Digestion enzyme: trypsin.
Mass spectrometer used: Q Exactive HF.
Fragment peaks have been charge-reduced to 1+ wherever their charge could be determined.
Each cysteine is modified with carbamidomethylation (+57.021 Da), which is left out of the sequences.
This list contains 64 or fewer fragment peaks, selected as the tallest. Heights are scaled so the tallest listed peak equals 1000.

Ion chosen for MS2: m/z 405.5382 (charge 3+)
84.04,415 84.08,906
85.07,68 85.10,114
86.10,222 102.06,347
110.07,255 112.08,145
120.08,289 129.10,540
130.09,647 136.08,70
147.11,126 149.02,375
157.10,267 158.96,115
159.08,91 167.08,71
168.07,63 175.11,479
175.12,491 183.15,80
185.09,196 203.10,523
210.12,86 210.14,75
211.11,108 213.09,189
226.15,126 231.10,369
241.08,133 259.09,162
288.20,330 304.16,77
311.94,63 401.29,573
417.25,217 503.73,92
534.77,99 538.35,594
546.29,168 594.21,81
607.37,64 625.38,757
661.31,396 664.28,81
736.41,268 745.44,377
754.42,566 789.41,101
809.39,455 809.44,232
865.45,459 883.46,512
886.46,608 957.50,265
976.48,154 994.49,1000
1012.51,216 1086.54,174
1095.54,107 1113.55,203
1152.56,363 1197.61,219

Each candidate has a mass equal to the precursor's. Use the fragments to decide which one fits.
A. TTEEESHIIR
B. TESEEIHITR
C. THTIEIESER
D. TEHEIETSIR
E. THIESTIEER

Option: A; peptide: TTEEESHIIR.

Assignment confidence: 99%
Peak labels: 994.49 -> y8-H2O, 625.38 -> y5, 538.35 -> y4, 401.29 -> y3, 754.42 -> y6, 203.10 -> b2, 883.46 -> y7, 175.12 -> y1, 175.11 -> a2, 865.45 -> y7-H2O, 84.04 -> imm(E-H2O), 231.10 -> internal TE, 102.06 -> imm(E), 288.20 -> y2, 736.41 -> y6-H2O, 110.07 -> imm(H), 86.10 -> imm(L/I), 1012.51 -> y8, 1113.55 -> y9, 185.09 -> b2-H2O, 213.09 -> internal TE-H2O, 259.09 -> internal EE, 241.08 -> internal EE-H2O, 1095.54 -> y9-H2O, 607.37 -> y5-H2O